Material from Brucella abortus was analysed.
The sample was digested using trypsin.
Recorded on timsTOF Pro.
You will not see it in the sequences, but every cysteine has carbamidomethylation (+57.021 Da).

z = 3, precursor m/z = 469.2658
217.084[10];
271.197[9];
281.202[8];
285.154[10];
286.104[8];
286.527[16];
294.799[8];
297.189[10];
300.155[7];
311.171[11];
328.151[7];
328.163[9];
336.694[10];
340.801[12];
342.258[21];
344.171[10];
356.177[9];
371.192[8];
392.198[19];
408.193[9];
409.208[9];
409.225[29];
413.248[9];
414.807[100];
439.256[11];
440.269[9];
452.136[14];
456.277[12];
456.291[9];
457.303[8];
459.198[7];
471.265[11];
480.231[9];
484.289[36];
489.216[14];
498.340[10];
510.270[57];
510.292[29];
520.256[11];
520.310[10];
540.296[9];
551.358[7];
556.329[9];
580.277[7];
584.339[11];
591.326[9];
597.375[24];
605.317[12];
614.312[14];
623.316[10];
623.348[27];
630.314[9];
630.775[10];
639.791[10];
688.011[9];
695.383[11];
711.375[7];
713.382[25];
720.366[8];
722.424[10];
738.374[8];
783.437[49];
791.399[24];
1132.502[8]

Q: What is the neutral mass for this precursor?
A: Subtract 1.00728 from the m/z and multiply the result by 3: 1404.776 Da.

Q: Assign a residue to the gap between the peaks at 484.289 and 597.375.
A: Gap 113.086: leucine or isoleucine (L/I), residue mass 113.084.

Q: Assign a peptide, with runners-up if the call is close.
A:
1. KVNAALADLTFSR: very strong

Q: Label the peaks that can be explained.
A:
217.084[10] none;
271.197[9] none;
281.202[8] none;
285.154[10] internal VNA;
286.104[8] none;
286.527[16] none;
294.799[8] none;
297.189[10] none;
300.155[7] internal LAD;
311.171[11] none;
328.151[7] none;
328.163[9] none;
336.694[10] none;
340.801[12] none;
342.258[21] none;
344.171[10] none;
356.177[9] none;
371.192[8] internal ALAD;
392.198[19] y3-NH3;
408.193[9] none;
409.208[9] none;
409.225[29] y3;
413.248[9] b4;
414.807[100] none;
439.256[11] none;
440.269[9] none;
452.136[14] none;
456.277[12] none;
456.291[9] a5;
457.303[8] none;
459.198[7] none;
471.265[11] none;
480.231[9] none;
484.289[36] b5;
489.216[14] none;
498.340[10] none;
510.270[57] y4;
510.292[29] none;
520.256[11] none;
520.310[10] none;
540.296[9] none;
551.358[7] none;
556.329[9] none;
580.277[7] none;
584.339[11] none;
591.326[9] none;
597.375[24] b6;
605.317[12] none;
614.312[14] none;
623.316[10] none;
623.348[27] y5;
630.314[9] none;
630.775[10] none;
639.791[10] none;
688.011[9] none;
695.383[11] none;
711.375[7] none;
713.382[25] none;
720.366[8] y6-H2O;
722.424[10] none;
738.374[8] y6;
783.437[49] b8;
791.399[24] y7-H2O;
1132.502[8] none

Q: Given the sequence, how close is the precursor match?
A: Error in ppm: +2.2 (calculated m/z 469.2648).